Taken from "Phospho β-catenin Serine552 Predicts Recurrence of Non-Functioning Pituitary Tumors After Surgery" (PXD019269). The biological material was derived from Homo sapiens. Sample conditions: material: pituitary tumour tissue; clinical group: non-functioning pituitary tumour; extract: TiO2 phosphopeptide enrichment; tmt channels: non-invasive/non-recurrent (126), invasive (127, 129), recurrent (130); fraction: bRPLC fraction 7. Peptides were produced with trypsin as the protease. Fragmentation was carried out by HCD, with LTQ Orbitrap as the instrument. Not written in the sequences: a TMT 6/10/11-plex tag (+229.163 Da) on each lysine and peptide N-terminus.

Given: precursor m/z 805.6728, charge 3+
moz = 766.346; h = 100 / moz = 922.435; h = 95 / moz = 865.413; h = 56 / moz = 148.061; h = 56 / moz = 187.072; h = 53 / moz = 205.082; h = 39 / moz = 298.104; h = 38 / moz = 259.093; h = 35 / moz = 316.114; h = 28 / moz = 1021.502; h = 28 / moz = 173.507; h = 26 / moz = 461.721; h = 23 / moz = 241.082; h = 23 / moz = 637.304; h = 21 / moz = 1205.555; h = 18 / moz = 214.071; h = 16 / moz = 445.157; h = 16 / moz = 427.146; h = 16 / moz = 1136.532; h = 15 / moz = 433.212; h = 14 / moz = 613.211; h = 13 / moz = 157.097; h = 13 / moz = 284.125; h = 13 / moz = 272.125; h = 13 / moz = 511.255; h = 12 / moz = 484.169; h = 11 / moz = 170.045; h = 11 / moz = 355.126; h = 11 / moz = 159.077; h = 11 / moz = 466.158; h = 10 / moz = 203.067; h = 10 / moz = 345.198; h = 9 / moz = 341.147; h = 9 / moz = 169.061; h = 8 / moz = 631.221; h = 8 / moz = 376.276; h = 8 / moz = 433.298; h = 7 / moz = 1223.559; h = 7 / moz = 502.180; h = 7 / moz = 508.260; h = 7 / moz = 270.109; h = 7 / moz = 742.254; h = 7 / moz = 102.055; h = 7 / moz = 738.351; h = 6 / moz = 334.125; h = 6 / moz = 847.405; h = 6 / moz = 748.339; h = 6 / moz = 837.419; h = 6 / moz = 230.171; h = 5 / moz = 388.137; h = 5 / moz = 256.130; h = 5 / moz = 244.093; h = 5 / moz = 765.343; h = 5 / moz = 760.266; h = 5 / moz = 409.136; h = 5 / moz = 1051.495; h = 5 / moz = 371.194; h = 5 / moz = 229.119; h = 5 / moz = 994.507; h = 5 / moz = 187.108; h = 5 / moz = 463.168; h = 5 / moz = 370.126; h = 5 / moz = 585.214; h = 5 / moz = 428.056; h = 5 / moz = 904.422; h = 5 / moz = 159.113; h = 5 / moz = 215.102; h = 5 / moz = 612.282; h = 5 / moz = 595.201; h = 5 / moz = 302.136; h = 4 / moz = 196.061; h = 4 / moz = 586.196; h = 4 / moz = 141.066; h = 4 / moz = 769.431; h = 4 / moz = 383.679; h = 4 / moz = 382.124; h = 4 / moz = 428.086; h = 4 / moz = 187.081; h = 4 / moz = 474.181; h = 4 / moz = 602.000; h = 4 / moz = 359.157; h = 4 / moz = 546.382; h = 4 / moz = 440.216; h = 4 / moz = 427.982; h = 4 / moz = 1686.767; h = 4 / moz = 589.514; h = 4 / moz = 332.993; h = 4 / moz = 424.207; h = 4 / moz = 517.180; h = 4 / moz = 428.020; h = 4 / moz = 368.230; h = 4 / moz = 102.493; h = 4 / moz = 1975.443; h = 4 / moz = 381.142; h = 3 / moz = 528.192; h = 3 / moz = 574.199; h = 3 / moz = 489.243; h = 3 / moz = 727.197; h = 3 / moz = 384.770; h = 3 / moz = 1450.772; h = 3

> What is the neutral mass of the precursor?
2413.997 Da [(m/z − 1.00728) × 3].

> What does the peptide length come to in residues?
A total of 20 residues.

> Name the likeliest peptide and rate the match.
DYEEVGVDSVEGEGEEEGEE
Confidence: 98%

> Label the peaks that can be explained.
- 102.055: immonium E
- 148.061: y1+
- 157.097: int. VG
- 159.077: int. EG-CO
- 159.113: int. SV-CO
- 169.061: int. EG-H2O
- 187.072: int. EG
- 187.108: int. SV
- 203.067: int. DS
- 215.102: int. VD
- 229.119: int. EV
- 230.171: cleaved tag
- 244.093: int. GEG
- 259.093: y2-H2O+
- 272.125: int. GVD
- 284.125: int. VDS-H2O
- 302.136: int. VDS
- 316.114: y3-H2O+
- 334.125: y3+
- 345.198: b1+
- 359.157: int. GVDS
- 370.126: int. EEE-H2O
- 371.194: int. VGVD
- 388.137: int. EEE
- 445.157: y4-H2O+
- 463.168: y4+
- 508.260: b2+
- 574.199: y5-H2O+
- 637.304: b3+
- 738.351: a4+
- 748.339: b4-H2O+
- 760.266: y7-H2O+
- 766.346: b4+
- 837.419: a5+
- 847.405: b5-H2O+
- 865.413: b5+
- 904.422: b6-H2O+
- 922.435: b6+
- 1021.502: b7+
- 1136.532: b8+
- 1205.555: b9-H2O+
- 1223.559: b9+

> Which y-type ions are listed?
y1, y3 and y4.

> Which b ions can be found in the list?
b1, b2, b3, b4, b5, b6, b7, b8 and b9.

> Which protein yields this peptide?
Tubulin alpha-1A chain (TUBA1A, Q71U36), residues 431 to 450 (shared; other genes: 1).

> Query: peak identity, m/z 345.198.
m/z 345.198 is due to b1+, that is, the first residue (D), charge 1+.